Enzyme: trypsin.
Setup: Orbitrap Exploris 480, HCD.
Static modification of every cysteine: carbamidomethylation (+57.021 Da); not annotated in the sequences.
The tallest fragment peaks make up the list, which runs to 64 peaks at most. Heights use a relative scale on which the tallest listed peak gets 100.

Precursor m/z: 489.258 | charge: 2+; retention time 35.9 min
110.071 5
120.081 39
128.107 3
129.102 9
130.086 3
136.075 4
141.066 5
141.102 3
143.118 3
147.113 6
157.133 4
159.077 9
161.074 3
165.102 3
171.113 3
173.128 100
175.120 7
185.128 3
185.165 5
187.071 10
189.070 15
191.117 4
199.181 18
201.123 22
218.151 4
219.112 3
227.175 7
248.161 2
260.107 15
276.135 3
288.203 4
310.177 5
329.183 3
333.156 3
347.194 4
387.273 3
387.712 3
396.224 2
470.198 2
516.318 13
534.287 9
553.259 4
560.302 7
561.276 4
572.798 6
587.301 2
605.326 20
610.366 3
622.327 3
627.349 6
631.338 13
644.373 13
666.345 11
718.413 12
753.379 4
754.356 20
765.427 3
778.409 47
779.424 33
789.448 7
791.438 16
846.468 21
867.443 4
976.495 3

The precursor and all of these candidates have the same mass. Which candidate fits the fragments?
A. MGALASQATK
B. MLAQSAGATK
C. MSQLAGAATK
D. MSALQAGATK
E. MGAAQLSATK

MGALASQATK, choice A.

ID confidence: 0.99
Marked peaks: 129.102 -> y1-H2O+, 130.086 -> y1-NH3+, 147.113 -> y1+, 161.074 -> a2+, 189.070 -> b2+, 248.161 -> y2+, 260.107 -> b3+, 534.287 -> y5+, 605.326 -> y6+, 718.413 -> y7+, 789.448 -> y8+, 846.468 -> y9+